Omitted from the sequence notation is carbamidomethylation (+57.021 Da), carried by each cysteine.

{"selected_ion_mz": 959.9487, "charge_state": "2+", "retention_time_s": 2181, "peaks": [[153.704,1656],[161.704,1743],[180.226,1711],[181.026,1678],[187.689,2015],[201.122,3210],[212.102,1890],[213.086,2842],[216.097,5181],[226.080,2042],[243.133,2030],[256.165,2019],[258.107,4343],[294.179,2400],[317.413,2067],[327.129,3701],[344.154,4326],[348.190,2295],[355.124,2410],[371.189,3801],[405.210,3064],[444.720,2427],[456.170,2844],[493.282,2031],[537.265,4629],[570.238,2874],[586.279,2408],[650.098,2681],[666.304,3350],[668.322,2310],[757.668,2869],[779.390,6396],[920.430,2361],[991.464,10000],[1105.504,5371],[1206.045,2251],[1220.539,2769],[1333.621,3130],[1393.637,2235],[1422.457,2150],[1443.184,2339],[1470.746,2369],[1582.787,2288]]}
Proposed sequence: TNQELLDNPDIEDQFK
Certainty: 99%
Calculated monoisotopic mass: 1917.8956 Da | Error: -6.6 ppm | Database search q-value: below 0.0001 | Observed mass: 1917.883 Da | Residues whose order the peaks leave open: T1-N2, E4-L5, P9-D10, D13-Q14, F15-K16
Interpreted peaks: 991.464 [y8], 779.390 [y6], 1105.504 [y9], 216.097 [b2], 537.265 [y4], 258.107 [QE internal], 344.154 [b3], 371.189 [QEL internal], 327.129 [b3-NH3], 666.304 [y5], 1333.621 [y11], 405.210 [y3-NH3], 570.238 [PDIED internal], 456.170 [b4-NH3], 213.086 [PD internal], 1220.539 [y10], 586.279 [b5], 294.179 [y2], 243.133 [EL internal], 212.102 [NP internal]

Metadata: Sample origin: Flavobacterium johnsoniae UW101. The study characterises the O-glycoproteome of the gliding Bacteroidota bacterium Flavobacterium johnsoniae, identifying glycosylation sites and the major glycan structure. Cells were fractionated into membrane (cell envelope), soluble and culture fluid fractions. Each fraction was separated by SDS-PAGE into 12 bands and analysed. Sample details: strain: UW101; material: soluble fraction; extract: SDS-PAGE gel bands, trypsin digest. Peptides were produced with trypsin as the protease. Acquisition instrument: Orbitrap Fusion Lumos.